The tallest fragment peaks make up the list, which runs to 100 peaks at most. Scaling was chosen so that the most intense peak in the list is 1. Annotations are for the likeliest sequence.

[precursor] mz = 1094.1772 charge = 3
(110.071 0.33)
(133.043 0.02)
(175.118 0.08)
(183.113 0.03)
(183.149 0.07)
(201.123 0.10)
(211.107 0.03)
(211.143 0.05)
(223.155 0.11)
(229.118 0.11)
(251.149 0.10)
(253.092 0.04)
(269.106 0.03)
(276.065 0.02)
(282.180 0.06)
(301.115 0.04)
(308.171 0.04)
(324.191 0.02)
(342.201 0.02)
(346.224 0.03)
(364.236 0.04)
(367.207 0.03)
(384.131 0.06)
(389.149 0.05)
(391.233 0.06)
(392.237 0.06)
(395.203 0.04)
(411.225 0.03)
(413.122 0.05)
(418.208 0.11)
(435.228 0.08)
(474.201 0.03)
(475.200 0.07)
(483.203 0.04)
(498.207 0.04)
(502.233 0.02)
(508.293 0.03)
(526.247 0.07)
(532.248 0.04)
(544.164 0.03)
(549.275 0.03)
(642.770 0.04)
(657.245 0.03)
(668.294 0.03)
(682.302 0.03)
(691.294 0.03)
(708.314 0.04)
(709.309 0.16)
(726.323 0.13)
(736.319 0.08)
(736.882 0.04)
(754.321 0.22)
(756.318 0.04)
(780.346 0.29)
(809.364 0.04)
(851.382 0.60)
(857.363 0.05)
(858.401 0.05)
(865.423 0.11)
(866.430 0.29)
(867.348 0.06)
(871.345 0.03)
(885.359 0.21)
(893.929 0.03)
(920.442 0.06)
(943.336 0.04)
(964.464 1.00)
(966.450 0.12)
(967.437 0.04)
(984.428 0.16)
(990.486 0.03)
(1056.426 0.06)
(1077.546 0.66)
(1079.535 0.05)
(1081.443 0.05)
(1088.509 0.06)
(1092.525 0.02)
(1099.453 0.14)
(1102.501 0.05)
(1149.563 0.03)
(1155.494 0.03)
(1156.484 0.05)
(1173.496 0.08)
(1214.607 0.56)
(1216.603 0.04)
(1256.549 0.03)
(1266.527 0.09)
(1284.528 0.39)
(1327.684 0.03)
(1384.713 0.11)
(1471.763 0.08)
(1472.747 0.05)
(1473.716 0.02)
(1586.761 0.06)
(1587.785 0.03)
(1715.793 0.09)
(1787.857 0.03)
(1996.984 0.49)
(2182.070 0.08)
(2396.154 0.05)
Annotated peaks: y1 +R = 175.118; y3 +PY = 435.228; y4 +N = 549.275; y5 +C[+57.0215] = 709.309; y6 +A = 780.346; y7 +A = 851.382; y8 +I = 964.464; y9 +I = 1077.546; y10 +H = 1214.607; y11 +L = 1327.684; y12 +G = 1384.713; y13 +S = 1471.763; y14 +D = 1586.761; y15 +E = 1715.793; y15++ = 858.401; y16++ +A = 893.929; y18 +PL = 1996.984; y20 +GQ = 2182.070; y22 +VD = 2396.154; b2 +EV = 229.118; b3 +L = 342.201; b4 +C[+57.0215] = 502.233; b6 +DH = 754.321; b7 +M = 885.359; b8 +V = 984.428; b9 +D = 1099.453; b10 +G = 1156.484; b11 +Q = 1284.528; b11++ = 642.770; b12++ +P = 691.294; b20++ = 1102.501; y3-NH3 = 418.208; y4-NH3 = 532.248; y18-NH3++ = 990.486; b2-H2O = 211.107; b3-H2O = 324.191; b7-H2O = 867.348; b9-H2O = 1081.443; b11-H2O = 1266.527; b12-H2O++ = 682.302; a2 = 201.123; a6 = 726.323; a7 = 857.363; parent-NH3+++ = 1088.509; internal-PL-CO = 183.149; internal-PL = 211.143; internal-LH-CO = 223.155; internal-LH = 251.149; internal-DH = 253.092; internal-HM = 269.106; internal-C[+57.0215]D = 276.065; internal-PLA = 282.180; internal-DGQ = 301.115; internal-GLH = 308.171; internal-LHI = 364.236; internal-DHM = 384.131; internal-LC[+57.0215]D = 389.149; internal-SGLH = 395.203; internal-PLAE = 411.225; internal-C[+57.0215]DH = 413.122; internal-DHMV = 483.203; internal-PLAED = 526.247; internal-C[+57.0215]DHM = 544.164; Imm-H = 110.071; Imm-C(cam) = 133.043
Putative peptide: EVLC[+57.0215]DHMVDGQPLAEDSGLHIIAAC[+57.0215]NPYR
P(correct): 0.99
PTMs: carbamidomethylation on C4 and carbamidomethylation on C25
Theoretical neutral mass: 3279.5111 Da
Mass error: -0.4 ppm
Explained intensity: 82%
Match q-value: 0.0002
Order taken from the database: E1-V2, D5-H6, P27-Y28

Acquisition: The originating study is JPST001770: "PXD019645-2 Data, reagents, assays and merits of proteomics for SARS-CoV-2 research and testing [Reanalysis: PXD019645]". Cell line proteomes, deep-scale with peptide fractionation; LC-MS/MS on an Orbitrap Fusion Lumos; reanalysed with MaxQuant. Digest: trypsin. Acquired on Orbitrap Fusion Lumos.